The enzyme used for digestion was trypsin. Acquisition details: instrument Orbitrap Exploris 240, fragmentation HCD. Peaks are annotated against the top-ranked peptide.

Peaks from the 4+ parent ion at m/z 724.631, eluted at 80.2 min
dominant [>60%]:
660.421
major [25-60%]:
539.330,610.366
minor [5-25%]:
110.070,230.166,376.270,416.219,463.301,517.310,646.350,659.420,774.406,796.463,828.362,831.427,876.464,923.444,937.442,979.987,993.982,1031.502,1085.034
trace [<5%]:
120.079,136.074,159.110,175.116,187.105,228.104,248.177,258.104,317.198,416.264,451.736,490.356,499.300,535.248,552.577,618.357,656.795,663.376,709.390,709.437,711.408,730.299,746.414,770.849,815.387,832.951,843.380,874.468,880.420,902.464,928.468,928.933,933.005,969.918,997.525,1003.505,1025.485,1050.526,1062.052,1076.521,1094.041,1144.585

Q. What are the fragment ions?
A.
y1: 376.270
y2: 539.330
y3: 610.366
y4: 709.437
y5: 796.463
y10++: 711.408
y12++: 832.951
y13++: 876.464
y14++: 933.005
y15++: 997.525
b1: 317.198
b2: 416.264
b3: 517.310
b4: 646.350
b5: 774.406
b6: 831.427
b7: 902.464
b8: 1031.502
b9: 1144.585
b14++: 880.420
b15++: 937.442
b16++: 993.982
b17++: 1050.526
b18++: 1094.041
b3-H2O: 499.300
b15-NH3++: 928.933
b18-H2O++: 1085.034
a4: 618.357
a5: 746.414
a7: 874.468
a8: 1003.505
int(SV-CO): 159.110
int(SV): 187.105
int(EQ): 258.104
imm(Y): 136.074
whole tag: 230.166

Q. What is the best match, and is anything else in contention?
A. [+229.1629]-SVTEQGAELSNEERNLLSVAYK[+229.1629], probability 0.99